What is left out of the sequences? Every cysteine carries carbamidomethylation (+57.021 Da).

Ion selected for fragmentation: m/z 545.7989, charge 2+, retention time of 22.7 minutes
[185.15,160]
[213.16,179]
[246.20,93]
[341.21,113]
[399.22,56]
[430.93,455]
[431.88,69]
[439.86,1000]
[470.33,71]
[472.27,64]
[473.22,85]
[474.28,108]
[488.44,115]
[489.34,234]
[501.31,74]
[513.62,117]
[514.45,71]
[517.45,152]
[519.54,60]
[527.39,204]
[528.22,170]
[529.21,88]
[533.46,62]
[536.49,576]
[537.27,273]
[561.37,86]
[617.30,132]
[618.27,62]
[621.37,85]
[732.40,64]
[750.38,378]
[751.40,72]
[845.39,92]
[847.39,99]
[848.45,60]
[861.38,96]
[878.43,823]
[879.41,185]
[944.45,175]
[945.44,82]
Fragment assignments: 246.20 y2+ +VK; 474.28 y4+ +EV; 621.37 y5+ +M[Oxidation]; 750.38 y6+ +E; 878.43 y7+ +Q; 439.86 y7++; 489.34 y8++ +V; 213.16 b2+ +LV; 341.21 b3+ +Q; 470.33 b4+ +E; 617.30 b5+ +M[Oxidation]; 845.39 b7+ +EV; 944.45 b8+ +V; 732.40 y6-H2O+; 861.38 y7-NH3+; 430.93 y7-H2O++; 185.15 a2+; 536.49 precursor-H2O++; 618.27 b5+ iso1; 751.40 y6+ iso1; 879.41 y7+ iso1; 945.44 b8+ iso1
Best match: LVQEM[Oxidation]EVVK 0.99
Modified residues: oxidation on M5; Formula: C47H83N11O16S; Monoisotopic mass: 1089.5740 Da; Precursor error: +8.5 ppm; Backbone bonds with an ion: 7 of 8; Precursor neutral mass: 1089.583 Da; Cleavage: one end was not made by the enzyme; Residues the ladder does not order: E6-V7

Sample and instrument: Conditions of this sample: run type: standard; material: synthetic tryptic peptide pool. For these measurements the instrument was Orbitrap Fusion ETD and fragmentation was done by CID. MS2 resolution: low (0.5 m/z tolerance). Material: synthetic peptides.